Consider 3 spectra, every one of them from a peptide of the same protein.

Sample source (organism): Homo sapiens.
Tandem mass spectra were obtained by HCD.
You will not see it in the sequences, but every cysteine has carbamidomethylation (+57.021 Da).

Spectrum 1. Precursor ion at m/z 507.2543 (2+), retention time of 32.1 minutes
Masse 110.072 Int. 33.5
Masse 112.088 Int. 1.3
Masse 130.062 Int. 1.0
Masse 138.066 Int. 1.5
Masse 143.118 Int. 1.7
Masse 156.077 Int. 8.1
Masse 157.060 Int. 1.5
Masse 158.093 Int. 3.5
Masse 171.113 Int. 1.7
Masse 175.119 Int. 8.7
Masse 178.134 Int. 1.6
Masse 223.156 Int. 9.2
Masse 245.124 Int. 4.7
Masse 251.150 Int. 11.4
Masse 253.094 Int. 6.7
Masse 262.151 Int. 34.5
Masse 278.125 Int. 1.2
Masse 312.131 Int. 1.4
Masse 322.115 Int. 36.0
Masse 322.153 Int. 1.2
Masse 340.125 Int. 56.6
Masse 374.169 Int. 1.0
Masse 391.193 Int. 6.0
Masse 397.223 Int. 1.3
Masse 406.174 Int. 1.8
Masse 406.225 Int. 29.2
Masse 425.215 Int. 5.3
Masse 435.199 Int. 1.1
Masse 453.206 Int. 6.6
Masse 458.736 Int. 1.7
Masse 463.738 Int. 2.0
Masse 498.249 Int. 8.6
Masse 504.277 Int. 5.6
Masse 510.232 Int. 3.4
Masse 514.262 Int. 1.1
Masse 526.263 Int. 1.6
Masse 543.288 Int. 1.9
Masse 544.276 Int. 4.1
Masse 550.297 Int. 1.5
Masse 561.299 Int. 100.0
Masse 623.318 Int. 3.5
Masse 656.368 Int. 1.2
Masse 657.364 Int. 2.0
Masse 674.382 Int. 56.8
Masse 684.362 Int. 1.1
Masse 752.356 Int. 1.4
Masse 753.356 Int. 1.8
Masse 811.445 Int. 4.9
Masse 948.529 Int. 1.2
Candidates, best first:
1) SDHLGLESR (confident)
Annotated peaks:
Masse 110.072 Int. 33.5 H immonium
Masse 112.088 Int. 1.3 R-NH3 immonium
Masse 130.062 Int. 1.0 n/a
Masse 138.066 Int. 1.5 n/a
Masse 143.118 Int. 1.7 int. LG-CO
Masse 156.077 Int. 8.1 n/a
Masse 157.060 Int. 1.5 n/a
Masse 158.093 Int. 3.5 y1-NH3
Masse 171.113 Int. 1.7 int. LG
Masse 175.119 Int. 8.7 y1
Masse 178.134 Int. 1.6 n/a
Masse 223.156 Int. 9.2 int. HL-CO
Masse 245.124 Int. 4.7 y2-NH3
Masse 251.150 Int. 11.4 int. HL
Masse 253.094 Int. 6.7 int. DH
Masse 262.151 Int. 34.5 y2
Masse 278.125 Int. 1.2 n/a
Masse 312.131 Int. 1.4 a3
Masse 322.115 Int. 36.0 b3-H2O
Masse 322.153 Int. 1.2 n/a
Masse 340.125 Int. 56.6 b3
Masse 374.169 Int. 1.0 y3-NH3
Masse 391.193 Int. 6.0 y3
Masse 397.223 Int. 1.3 y7-H2O^2
Masse 406.174 Int. 1.8 n/a
Masse 406.225 Int. 29.2 y7^2
Masse 425.215 Int. 5.3 a4
Masse 435.199 Int. 1.1 b4-H2O
Masse 453.206 Int. 6.6 b4
Masse 458.736 Int. 1.7 n/a
Masse 463.738 Int. 2.0 y8^2
Masse 498.249 Int. 8.6 parent-H2O^2
Masse 504.277 Int. 5.6 y4
Masse 510.232 Int. 3.4 b5
Masse 514.262 Int. 1.1 n/a
Masse 526.263 Int. 1.6 n/a
Masse 543.288 Int. 1.9 y5-H2O
Masse 544.276 Int. 4.1 y5-NH3
Masse 550.297 Int. 1.5 n/a
Masse 561.299 Int. 100.0 y5
Masse 623.318 Int. 3.5 b6
Masse 656.368 Int. 1.2 y6-H2O
Masse 657.364 Int. 2.0 n/a
Masse 674.382 Int. 56.8 y6
Masse 684.362 Int. 1.1 n/a
Masse 752.356 Int. 1.4 b7
Masse 753.356 Int. 1.8 n/a
Masse 811.445 Int. 4.9 y7
Masse 948.529 Int. 1.2 n/a

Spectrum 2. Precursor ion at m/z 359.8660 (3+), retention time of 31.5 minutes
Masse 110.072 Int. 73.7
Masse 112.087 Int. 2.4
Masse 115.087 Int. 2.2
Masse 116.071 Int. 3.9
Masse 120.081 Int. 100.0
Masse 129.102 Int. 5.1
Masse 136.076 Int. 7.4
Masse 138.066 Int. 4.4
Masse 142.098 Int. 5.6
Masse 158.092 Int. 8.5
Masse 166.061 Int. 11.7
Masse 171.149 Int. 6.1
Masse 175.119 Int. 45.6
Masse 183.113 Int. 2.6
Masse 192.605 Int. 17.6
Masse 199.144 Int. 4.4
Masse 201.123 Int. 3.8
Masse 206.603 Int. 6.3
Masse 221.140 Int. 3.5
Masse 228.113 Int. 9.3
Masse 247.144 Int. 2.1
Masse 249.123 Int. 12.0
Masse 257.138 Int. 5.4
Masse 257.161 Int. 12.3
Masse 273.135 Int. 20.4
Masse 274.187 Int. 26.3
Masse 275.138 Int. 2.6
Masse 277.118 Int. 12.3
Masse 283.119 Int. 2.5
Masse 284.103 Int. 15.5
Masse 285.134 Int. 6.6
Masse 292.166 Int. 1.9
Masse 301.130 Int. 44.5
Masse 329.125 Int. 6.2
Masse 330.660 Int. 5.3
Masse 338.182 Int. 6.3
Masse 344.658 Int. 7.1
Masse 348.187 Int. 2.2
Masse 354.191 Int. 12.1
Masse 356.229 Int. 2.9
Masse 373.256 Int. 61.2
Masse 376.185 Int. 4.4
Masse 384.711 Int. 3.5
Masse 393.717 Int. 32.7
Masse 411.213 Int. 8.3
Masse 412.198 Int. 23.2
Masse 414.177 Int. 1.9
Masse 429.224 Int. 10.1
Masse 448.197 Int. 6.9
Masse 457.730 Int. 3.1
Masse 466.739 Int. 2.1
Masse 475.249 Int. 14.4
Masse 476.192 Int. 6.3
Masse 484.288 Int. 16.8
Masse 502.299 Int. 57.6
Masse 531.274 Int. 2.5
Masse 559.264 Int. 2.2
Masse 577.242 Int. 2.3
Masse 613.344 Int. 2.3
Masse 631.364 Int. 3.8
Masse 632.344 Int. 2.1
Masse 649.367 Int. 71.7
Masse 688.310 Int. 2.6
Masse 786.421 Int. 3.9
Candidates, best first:
1) KYHFEVVR (confident)
Annotated peaks:
Masse 110.072 Int. 73.7 H immonium
Masse 112.087 Int. 2.4 R-NH3 immonium
Masse 115.087 Int. 2.2 n/a
Masse 116.071 Int. 3.9 n/a
Masse 120.081 Int. 100.0 F immonium
Masse 129.102 Int. 5.1 n/a
Masse 136.076 Int. 7.4 Y immonium
Masse 138.066 Int. 4.4 n/a
Masse 142.098 Int. 5.6 n/a
Masse 158.092 Int. 8.5 y1-NH3
Masse 166.061 Int. 11.7 n/a
Masse 171.149 Int. 6.1 int. VV-CO
Masse 175.119 Int. 45.6 y1
Masse 183.113 Int. 2.6 n/a
Masse 192.605 Int. 17.6 n/a
Masse 199.144 Int. 4.4 int. VV
Masse 201.123 Int. 3.8 n/a
Masse 206.603 Int. 6.3 b3-NH3^2
Masse 221.140 Int. 3.5 n/a
Masse 228.113 Int. 9.3 n/a
Masse 247.144 Int. 2.1 n/a
Masse 249.123 Int. 12.0 int. FE-CO
Masse 257.138 Int. 5.4 int. HF-CO
Masse 257.161 Int. 12.3 y2-NH3
Masse 273.135 Int. 20.4 int. YH-CO
Masse 274.187 Int. 26.3 y2
Masse 275.138 Int. 2.6 b2-NH3
Masse 277.118 Int. 12.3 int. FE
Masse 283.119 Int. 2.5 n/a
Masse 284.103 Int. 15.5 n/a
Masse 285.134 Int. 6.6 int. HF
Masse 292.166 Int. 1.9 b2
Masse 301.130 Int. 44.5 int. YH
Masse 329.125 Int. 6.2 n/a
Masse 330.660 Int. 5.3 n/a
Masse 338.182 Int. 6.3 n/a
Masse 344.658 Int. 7.1 b5-NH3^2
Masse 348.187 Int. 2.2 n/a
Masse 354.191 Int. 12.1 parent-NH3^3
Masse 356.229 Int. 2.9 y3-NH3
Masse 373.256 Int. 61.2 y3
Masse 376.185 Int. 4.4 int. FEV
Masse 384.711 Int. 3.5 y6-H2O^2
Masse 393.717 Int. 32.7 y6^2
Masse 411.213 Int. 8.3 b3-H2O
Masse 412.198 Int. 23.2 b3-NH3
Masse 414.177 Int. 1.9 int. HFE
Masse 429.224 Int. 10.1 b3
Masse 448.197 Int. 6.9 int. YHF
Masse 457.730 Int. 3.1 n/a
Masse 466.739 Int. 2.1 y7-NH3^2
Masse 475.249 Int. 14.4 y7^2
Masse 476.192 Int. 6.3 n/a
Masse 484.288 Int. 16.8 y4-H2O
Masse 502.299 Int. 57.6 y4
Masse 531.274 Int. 2.5 n/a
Masse 559.264 Int. 2.2 b4-NH3
Masse 577.242 Int. 2.3 int. YHFE
Masse 613.344 Int. 2.3 n/a
Masse 631.364 Int. 3.8 n/a
Masse 632.344 Int. 2.1 y5-NH3
Masse 649.367 Int. 71.7 y5
Masse 688.310 Int. 2.6 b5-NH3
Masse 786.421 Int. 3.9 y6

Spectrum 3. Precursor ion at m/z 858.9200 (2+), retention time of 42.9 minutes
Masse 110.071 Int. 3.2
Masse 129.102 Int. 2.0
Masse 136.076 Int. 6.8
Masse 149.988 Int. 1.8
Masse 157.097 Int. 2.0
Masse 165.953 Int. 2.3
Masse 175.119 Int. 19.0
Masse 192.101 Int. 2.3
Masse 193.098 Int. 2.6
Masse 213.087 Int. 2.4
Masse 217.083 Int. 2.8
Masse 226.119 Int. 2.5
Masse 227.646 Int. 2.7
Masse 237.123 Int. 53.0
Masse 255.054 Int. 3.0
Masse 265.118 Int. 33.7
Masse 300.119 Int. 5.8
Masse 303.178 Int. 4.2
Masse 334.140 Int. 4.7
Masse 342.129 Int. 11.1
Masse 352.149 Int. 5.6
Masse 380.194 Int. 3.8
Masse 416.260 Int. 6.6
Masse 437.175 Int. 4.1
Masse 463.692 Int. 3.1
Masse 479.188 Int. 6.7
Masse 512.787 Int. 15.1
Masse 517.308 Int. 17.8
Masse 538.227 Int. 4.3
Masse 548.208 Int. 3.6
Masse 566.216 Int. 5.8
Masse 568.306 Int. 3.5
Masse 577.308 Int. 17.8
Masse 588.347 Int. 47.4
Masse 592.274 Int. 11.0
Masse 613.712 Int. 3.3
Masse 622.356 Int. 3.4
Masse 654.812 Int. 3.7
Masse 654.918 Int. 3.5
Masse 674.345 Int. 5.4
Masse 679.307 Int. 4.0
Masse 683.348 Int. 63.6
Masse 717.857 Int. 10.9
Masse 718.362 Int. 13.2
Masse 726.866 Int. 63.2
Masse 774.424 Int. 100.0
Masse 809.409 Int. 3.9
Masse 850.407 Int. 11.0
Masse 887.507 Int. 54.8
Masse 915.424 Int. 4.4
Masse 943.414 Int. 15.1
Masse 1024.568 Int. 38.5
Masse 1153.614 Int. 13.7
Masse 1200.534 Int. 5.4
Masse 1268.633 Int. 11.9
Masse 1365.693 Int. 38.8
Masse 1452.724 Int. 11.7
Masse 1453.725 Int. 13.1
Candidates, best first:
1) TYSPDEHLWATLQR (confident)
Annotated peaks:
Masse 110.071 Int. 3.2 H immonium
Masse 129.102 Int. 2.0 n/a
Masse 136.076 Int. 6.8 Y immonium
Masse 149.988 Int. 1.8 n/a
Masse 157.097 Int. 2.0 n/a
Masse 165.953 Int. 2.3 n/a
Masse 175.119 Int. 19.0 y1
Masse 192.101 Int. 2.3 n/a
Masse 193.098 Int. 2.6 n/a
Masse 213.087 Int. 2.4 int. PD
Masse 217.083 Int. 2.8 n/a
Masse 226.119 Int. 2.5 n/a
Masse 227.646 Int. 2.7 n/a
Masse 237.123 Int. 53.0 a2
Masse 255.054 Int. 3.0 n/a
Masse 265.118 Int. 33.7 b2
Masse 300.119 Int. 5.8 int. SPD
Masse 303.178 Int. 4.2 y2
Masse 334.140 Int. 4.7 b3-H2O
Masse 342.129 Int. 11.1 int. PDE
Masse 352.149 Int. 5.6 b3
Masse 380.194 Int. 3.8 int. EHL
Masse 416.260 Int. 6.6 y3
Masse 437.175 Int. 4.1 n/a
Masse 463.692 Int. 3.1 n/a
Masse 479.188 Int. 6.7 int. PDEH
Masse 512.787 Int. 15.1 y8^2
Masse 517.308 Int. 17.8 y4
Masse 538.227 Int. 4.3 n/a
Masse 548.208 Int. 3.6 n/a
Masse 566.216 Int. 5.8 n/a
Masse 568.306 Int. 3.5 y9-H2O^2
Masse 577.308 Int. 17.8 y9^2
Masse 588.347 Int. 47.4 y5
Masse 592.274 Int. 11.0 int. PDEHL
Masse 613.712 Int. 3.3 n/a
Masse 622.356 Int. 3.4 n/a
Masse 654.812 Int. 3.7 n/a
Masse 654.918 Int. 3.5 n/a
Masse 674.345 Int. 5.4 y11-H2O^2
Masse 679.307 Int. 4.0 n/a
Masse 683.348 Int. 63.6 y11^2
Masse 717.857 Int. 10.9 y12-H2O^2
Masse 718.362 Int. 13.2 y12-H2O^2 M+1
Masse 726.866 Int. 63.2 y12^2
Masse 774.424 Int. 100.0 y6
Masse 809.409 Int. 3.9 n/a
Masse 850.407 Int. 11.0 parent-NH3^2
Masse 887.507 Int. 54.8 y7
Masse 915.424 Int. 4.4 a8
Masse 943.414 Int. 15.1 b8
Masse 1024.568 Int. 38.5 y8
Masse 1153.614 Int. 13.7 y9
Masse 1200.534 Int. 5.4 b10
Masse 1268.633 Int. 11.9 y10
Masse 1365.693 Int. 38.8 y11
Masse 1452.724 Int. 11.7 y12
Masse 1453.725 Int. 13.1 y12 M+1

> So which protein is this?
Beta-1,3-galactosyl-O-glycosyl-glycoprotein beta-1,6-N-acetylglucosaminyltransferase 3 (GCNT3, O95395).

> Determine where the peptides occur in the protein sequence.
SDHLGLESR (37-45), KYHFEVVR (266-273), TYSPDEHLWATLQR (325-338).

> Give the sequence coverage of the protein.
7% (31 of 438 residues).